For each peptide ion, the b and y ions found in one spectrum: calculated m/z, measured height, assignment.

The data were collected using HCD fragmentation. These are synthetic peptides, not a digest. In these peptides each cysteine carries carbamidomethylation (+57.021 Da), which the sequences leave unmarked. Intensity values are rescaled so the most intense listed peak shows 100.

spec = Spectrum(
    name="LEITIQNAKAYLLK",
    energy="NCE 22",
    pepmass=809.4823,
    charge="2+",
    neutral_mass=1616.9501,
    masses=np.array([688.4190, 1048.6150, 631.8770, 243.1339, 920.5564, 147.1128, 260.1969, 457.2657, 1262.7467, 1358.7678, 1471.8519, 373.2809, 356.2180, 806.5134, 570.3497, 607.3813, 536.3442, 1245.6837, 1375.8308, 679.8876, 581.3531, 623.3455, 1082.6205, 735.4763, 812.4512, 698.4083, 883.4883, 1011.5833, 736.4296]),
    heights=np.array([100, 58, 50, 36, 30, 25, 23, 23, 23, 21, 19, 17, 16, 14, 13, 13, 12, 12, 12, 11, 10, 10, 10, 8, 8, 7, 7, 6, 4]),
    ion=["y12++", "y9", "y11++", "b2", "y8", "y1", "y2", "b4", "y11", "b12", "b13", "y3", "b3", "y7", "b5", "y5", "y4", "b11", "y12", "b12++", "y10++", "b11++", "b10", "y6", "b7", "b6", "b8", "b9", "b13++"]
)

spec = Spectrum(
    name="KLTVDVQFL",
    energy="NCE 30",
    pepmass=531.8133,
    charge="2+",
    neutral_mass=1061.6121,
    masses=np.array([784.4564, 279.1703, 132.1019, 656.3978, 557.3293, 931.5247, 392.7318, 442.3024, 328.7025, 242.1863, 343.2340, 407.2289, 466.2660]),
    heights=np.array([100, 90, 44, 36, 32, 27, 10, 10, 6, 4, 4, 4, 2]),
    ion=["b7", "y2", "y1", "b6", "b5", "b8", "b7++", "b4", "b6++", "b2", "b3", "y3", "b8++"]
)

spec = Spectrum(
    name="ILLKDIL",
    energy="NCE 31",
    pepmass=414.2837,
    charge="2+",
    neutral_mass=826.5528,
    masses=np.array([601.3920, 583.3813, 488.3079, 227.1754, 132.1019, 714.4760, 696.4655, 245.1860, 340.2595, 468.3544, 292.1943, 360.2129]),
    heights=np.array([100, 93, 77, 59, 40, 35, 16, 4, 4, 4, 3, 3]),
    ion=["y5", "b5", "y4", "b2", "y1", "y6", "b6", "y2", "b3", "b4", "b5++", "y3"]
)

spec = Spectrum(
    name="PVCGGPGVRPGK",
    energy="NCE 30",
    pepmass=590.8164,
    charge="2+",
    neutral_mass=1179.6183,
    masses=np.array([984.5043, 492.7558, 824.4737, 197.1284, 710.4308, 357.1591, 542.2900, 767.4523, 301.1870, 1083.5728, 457.2881, 880.4458, 471.2020, 414.1806, 147.1128, 556.3566, 613.3780, 724.3447]),
    heights=np.array([100, 52, 42, 37, 24, 22, 20, 15, 11, 11, 9, 9, 6, 4, 2, 2, 2, 2]),
    ion=["y10", "y10++", "y9", "b2", "y7", "b3", "y11++", "y8", "y3", "y11", "y4", "b9", "b5", "b4", "y1", "y5", "y6", "b8"]
)

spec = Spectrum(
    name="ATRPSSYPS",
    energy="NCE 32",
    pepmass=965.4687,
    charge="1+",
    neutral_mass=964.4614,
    masses=np.array([329.1932, 763.3734, 637.2828, 203.1026, 860.4261, 600.3100, 366.1660, 513.2780]),
    heights=np.array([100, 41, 35, 23, 17, 12, 11, 8]),
    ion=["b3", "b7", "y6", "y2", "b8", "b6", "y3", "b5"]
)

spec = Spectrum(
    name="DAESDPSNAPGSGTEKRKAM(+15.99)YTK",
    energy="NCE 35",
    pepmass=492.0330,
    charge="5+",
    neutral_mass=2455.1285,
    masses=np.array([523.9399, 736.8799, 785.4063, 187.0713, 316.1139, 491.5891, 708.3692, 518.1729, 147.1128, 664.8532, 521.2973, 403.1460, 816.3006, 248.1605, 472.5819, 585.8186, 347.8673, 411.2238, 547.6190, 615.2256, 636.3425, 646.9949, 702.2577, 443.5712, 913.4924]),
    heights=np.array([100, 54, 37, 35, 17, 17, 17, 15, 14, 14, 12, 6, 6, 5, 5, 5, 4, 4, 3, 3, 3, 3, 3, 2, 2]),
    ion=["y14+++", "y13++", "y14++", "b2", "b3", "y13+++", "y12++", "b5", "y1", "y11++", "y8++", "b4", "b8", "y2", "y12+++", "y9++", "y8+++", "y3", "y15+++", "b6", "y10++", "y18+++", "b7", "y11+++", "y7"]
)

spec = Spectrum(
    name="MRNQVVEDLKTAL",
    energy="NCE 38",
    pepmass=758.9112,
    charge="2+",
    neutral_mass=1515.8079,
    masses=np.array([972.4567, 1085.5408, 657.8453, 629.3188, 728.3872, 857.4298, 1213.6357, 530.2504, 402.1918, 432.2816, 693.3639, 203.1390, 288.1489, 132.1019, 364.6972, 486.7320]),
    heights=np.array([100, 21, 17, 14, 11, 10, 9, 6, 5, 5, 4, 3, 3, 2, 2, 2]),
    ion=["b8", "b9", "b11++", "b5", "b6", "b7", "b10", "b4", "b3", "y4", "b12++", "y2", "b2", "y1", "b6++", "b8++"]
)

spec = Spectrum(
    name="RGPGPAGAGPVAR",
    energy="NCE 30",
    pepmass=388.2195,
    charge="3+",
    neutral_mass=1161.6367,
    masses=np.array([368.2041, 593.3154, 499.2987, 627.3573, 442.2773, 221.6423, 345.2245, 698.3944, 297.1613, 175.1190, 233.1321, 246.1561, 250.1530, 536.2939, 570.3358, 268.6506, 664.3525, 721.3740, 214.1299, 332.6799, 465.2568]),
    heights=np.array([100, 56, 54, 42, 38, 28, 23, 17, 16, 12, 12, 12, 12, 12, 12, 8, 6, 6, 2, 2, 2]),
    ion=["b4", "b7", "y5", "y7", "y4", "y4++", "y3", "y8", "b7++", "y1", "b5++", "y2", "y5++", "b6", "y6", "b6++", "b8", "b9", "b2", "b8++", "b5"]
)

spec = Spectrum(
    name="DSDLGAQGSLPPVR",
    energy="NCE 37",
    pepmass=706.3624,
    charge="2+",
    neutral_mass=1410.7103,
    masses=np.array([468.2929, 981.5476, 725.4304, 853.4890, 318.0932, 924.5261, 175.1190, 371.2401, 203.0663, 581.3770, 668.4090, 559.2358, 488.1987, 1094.6317, 431.1772]),
    heights=np.array([100, 79, 63, 44, 37, 24, 21, 14, 12, 12, 12, 7, 6, 6, 1]),
    ion=["y4", "y10", "y7", "y8", "b3", "y9", "y1", "y3", "b2", "y5", "y6", "b6", "b5", "y11", "b4"]
)

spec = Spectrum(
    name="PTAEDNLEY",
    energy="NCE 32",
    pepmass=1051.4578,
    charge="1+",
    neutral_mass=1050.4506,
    masses=np.array([514.2144, 399.1874, 628.2573, 199.1077, 270.1448, 741.3414, 853.3574]),
    heights=np.array([100, 66, 50, 45, 33, 31, 7]),
    ion=["b5", "b4", "b6", "b2", "b3", "b7", "y7"]
)

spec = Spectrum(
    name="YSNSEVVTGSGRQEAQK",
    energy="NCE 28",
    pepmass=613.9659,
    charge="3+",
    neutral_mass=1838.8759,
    masses=np.array([795.3975, 838.9136, 738.3761, 630.3387, 694.8600, 580.8046, 251.1026, 531.2703, 1061.5334, 960.4857, 480.7465, 346.2085, 365.1456, 1160.6018, 147.1128, 452.1776, 275.1714, 581.2202, 816.4323, 680.2886, 903.4643]),
    heights=np.array([100, 81, 54, 45, 37, 33, 26, 17, 8, 6, 5, 4, 4, 4, 3, 3, 2, 2, 2, 1, 1]),
    ion=["y15++", "y16++", "y14++", "y12++", "y13++", "y11++", "b2", "y10++", "y10", "y9", "y9++", "y3", "b3", "y11", "y1", "b4", "y2", "b5", "y7", "b6", "y8"]
)

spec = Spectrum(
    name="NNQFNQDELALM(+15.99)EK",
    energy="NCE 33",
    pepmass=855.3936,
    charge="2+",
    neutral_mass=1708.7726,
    masses=np.array([357.1517, 423.1908, 229.0931, 536.2748, 607.3120, 964.4656, 1206.5671, 720.3961, 276.1554, 504.2201, 849.4387, 1353.6355, 147.1128, 1092.5242, 618.2631, 746.3217, 798.3721, 1481.6941, 741.3506, 990.3912]),
    heights=np.array([100, 94, 84, 69, 68, 29, 29, 27, 26, 21, 20, 20, 17, 11, 6, 3, 2, 2, 1, 1]),
    ion=["b3", "y3", "b2", "y4", "y5", "y8", "y10", "y6", "y2", "b4", "y7", "y11", "y1", "y9", "b5", "b6", "y13++", "y12", "y12++", "b8"]
)

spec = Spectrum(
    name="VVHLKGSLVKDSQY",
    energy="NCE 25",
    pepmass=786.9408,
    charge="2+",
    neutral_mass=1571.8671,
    masses=np.array([687.8724, 696.4039, 336.2030, 449.2871, 996.4996, 1124.5946, 933.5880, 640.2937, 577.3820, 1237.6787, 588.8586, 737.4066, 310.1397, 739.3621, 834.5196, 1061.6830, 397.1718, 939.4782, 1176.7100, 1263.7419, 182.0812, 632.3746, 634.4035, 512.1987, 721.4355, 531.3452, 1374.7375, 199.1441, 852.4462]),
    heights=np.array([100, 69, 63, 46, 41, 32, 29, 27, 22, 16, 13, 13, 11, 11, 11, 11, 9, 8, 8, 8, 7, 7, 7, 5, 5, 4, 4, 3, 3]),
    ion=["y12++", "b13++", "b3", "b4", "y9", "y10", "b9", "y5", "b5", "y11", "b11++", "y13++", "y2", "y6", "b8", "b10", "y3", "y8", "b11", "b12", "y1", "b12++", "b6", "y4", "b7", "b10++", "y12", "b2", "y7"]
)